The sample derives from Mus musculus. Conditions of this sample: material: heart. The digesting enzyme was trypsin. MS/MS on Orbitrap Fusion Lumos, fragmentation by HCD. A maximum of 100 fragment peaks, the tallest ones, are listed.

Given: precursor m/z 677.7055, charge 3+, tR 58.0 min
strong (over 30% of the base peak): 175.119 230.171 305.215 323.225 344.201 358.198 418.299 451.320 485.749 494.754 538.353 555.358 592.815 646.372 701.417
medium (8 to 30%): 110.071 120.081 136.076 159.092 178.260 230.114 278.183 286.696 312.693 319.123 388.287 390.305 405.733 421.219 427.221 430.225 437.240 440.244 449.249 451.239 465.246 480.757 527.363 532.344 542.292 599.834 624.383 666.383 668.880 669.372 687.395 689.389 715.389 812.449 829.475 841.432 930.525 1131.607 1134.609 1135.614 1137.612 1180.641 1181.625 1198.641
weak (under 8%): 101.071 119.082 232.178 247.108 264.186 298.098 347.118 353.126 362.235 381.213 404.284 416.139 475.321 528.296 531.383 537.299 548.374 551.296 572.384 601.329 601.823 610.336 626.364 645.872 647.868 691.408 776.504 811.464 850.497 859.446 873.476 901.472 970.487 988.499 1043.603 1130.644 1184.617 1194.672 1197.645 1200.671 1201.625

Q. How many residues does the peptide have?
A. Residue count: 11.

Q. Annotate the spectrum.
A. 451.32 = y1, 538.35 = y2, 701.42 = y3, 829.48 = y4, 930.53 = y5, 1043.60 = y6, 1130.64 = y7, 418.30 = b1, 555.36 = b2, 278.18 = b2²⁺, 715.39 = b3, 358.20 = b3²⁺, 901.47 = b4, 451.24 = b4²⁺, 988.50 = b5, 494.75 = b5²⁺, 551.30 = b6²⁺, 601.82 = b7²⁺, 811.46 = y4-H2O, 812.45 = y4-NH3, 970.49 = b5-H2O, 485.75 = b5-H2O²⁺, 542.29 = b6-H2O²⁺, 1184.62 = b7-H2O, 592.82 = b7-H2O²⁺, 390.31 = a1, 527.36 = a2, 687.40 = a3, 873.48 = a4, 230.11 = int. TQ, 298.10 = int. HC[Carbamidomethyl], 319.12 = int. C[Carbamidomethyl]W-CO, 347.12 = int. C[Carbamidomethyl]W, 101.07 = Q immonium, 110.07 = H immonium, 136.08 = Y immonium, 159.09 = W immonium, 305.22 = cleaved tag

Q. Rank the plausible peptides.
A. [TMTpro]-LHC[Carbamidomethyl]WSLTQYSK[TMTpro]
ID confidence: high

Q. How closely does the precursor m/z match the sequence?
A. Computed m/z 677.7041, giving +2.1 ppm error.

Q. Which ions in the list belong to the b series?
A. b1, b2, b3, b4, b5, b6 and b7.